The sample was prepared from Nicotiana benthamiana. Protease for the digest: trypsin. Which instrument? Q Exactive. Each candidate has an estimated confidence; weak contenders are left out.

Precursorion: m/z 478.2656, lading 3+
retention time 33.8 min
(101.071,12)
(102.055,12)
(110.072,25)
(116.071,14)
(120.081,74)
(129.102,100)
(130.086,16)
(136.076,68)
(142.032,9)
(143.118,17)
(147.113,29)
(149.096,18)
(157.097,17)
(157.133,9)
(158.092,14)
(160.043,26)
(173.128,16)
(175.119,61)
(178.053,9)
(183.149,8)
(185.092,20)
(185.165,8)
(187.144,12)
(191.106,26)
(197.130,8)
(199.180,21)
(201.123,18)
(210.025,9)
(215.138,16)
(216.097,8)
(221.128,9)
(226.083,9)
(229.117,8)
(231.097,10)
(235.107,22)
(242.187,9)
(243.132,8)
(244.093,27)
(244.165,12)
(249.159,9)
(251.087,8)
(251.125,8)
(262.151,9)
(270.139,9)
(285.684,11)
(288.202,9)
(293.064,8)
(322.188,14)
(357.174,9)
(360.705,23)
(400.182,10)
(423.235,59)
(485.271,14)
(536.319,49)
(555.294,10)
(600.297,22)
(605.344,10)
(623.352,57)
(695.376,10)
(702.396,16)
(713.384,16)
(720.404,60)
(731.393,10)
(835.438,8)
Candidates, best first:
1. IKNEIDPSLTFR: 0.98
Modifications: none
Molecular formula: C64H105N17O20
Share of listed intensity explained: 39%
Bonds covered: 9 of 11
Neutral mass: 1431.775 Da
Assignments: immonium F 120.08 | y1+ 175.12 | y6+ 720.40 | y3+ 423.24 | y5+ 623.35 | y4+ 536.32 | y6++ 360.71 | y6-H2O+ 702.40 | b6+ 713.38 | b4+ 485.27 | y2+ 322.19 | y1-NH3+ 158.09 | immonium E 102.06 | b6-H2O+ 695.38 | y5-H2O+ 605.34 | b2+ 242.19 | y7+ 835.44